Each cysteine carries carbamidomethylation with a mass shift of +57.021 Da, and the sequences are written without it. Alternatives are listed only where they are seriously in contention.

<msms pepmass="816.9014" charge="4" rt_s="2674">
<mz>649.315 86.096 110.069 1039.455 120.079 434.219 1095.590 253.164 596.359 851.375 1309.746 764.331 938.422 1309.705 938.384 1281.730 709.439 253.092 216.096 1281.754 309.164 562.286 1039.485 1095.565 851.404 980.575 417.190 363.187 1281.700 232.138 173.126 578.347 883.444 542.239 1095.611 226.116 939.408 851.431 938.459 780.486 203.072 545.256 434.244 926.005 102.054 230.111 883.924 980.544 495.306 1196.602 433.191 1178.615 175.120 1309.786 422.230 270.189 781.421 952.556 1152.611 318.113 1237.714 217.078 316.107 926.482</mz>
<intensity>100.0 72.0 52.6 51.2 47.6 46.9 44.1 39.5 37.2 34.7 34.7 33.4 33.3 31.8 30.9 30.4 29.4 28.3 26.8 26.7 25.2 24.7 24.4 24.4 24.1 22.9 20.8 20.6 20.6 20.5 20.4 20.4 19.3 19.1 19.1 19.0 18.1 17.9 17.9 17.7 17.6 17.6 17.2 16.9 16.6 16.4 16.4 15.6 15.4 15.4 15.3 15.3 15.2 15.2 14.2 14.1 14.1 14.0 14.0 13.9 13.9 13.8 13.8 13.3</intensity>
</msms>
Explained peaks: 175.12 (y1 +R) | 232.14 (y2 +G) | 363.19 (y3 +M) | 434.22 (y4 +A) | 562.29 (y5 +Q) | 649.32 (y6 +S) | 764.33 (y7 +D) | 851.38 (y8 +S) | 938.38 (y9 +S) | 1039.46 (y10 +T) | 270.19 (b2 +IR) | 495.31 (b4 +PQ) | 596.36 (b5 +T) | 709.44 (b6 +I) | 780.49 (b7 +A) | 980.54 (b9 +AE) | 1095.59 (b10 +D) | 1309.71 (b12 +TL) | 781.42 (b14²⁺ +HD) | 883.44 (b16²⁺ +M[Oxidation]G) | 417.19 (y4-NH3) | 545.26 (y5-NH3) | 253.16 (b2-NH3) | 578.35 (b5-H2O) | 1178.62 (b11-H2O) | 1281.73 (a12) | 86.10 (immonium L/I) | 110.07 (immonium H) | 120.08 (immonium F)
Putative peptide: IRPQTIAAEDTLHDM[Oxidation]GIFSITSSDSQAMGR, firm
Modifications: oxidation on M15 | Elemental formula: C136H222N40O49S2 | Theoretical neutral mass: 3263.5551 Da | Intensity explained: 58% | Bonds covered: 20 of 29 | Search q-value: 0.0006 | Order not shown by the fragments: I1-R2, P3-Q4, A8-E9, T11-L12, H13-D14, M15-G16, I17-I20

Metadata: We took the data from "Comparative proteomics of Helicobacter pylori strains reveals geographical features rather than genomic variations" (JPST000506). Sample details: organism: Helicobacter pylori. The peptides result from digestion with trypsin.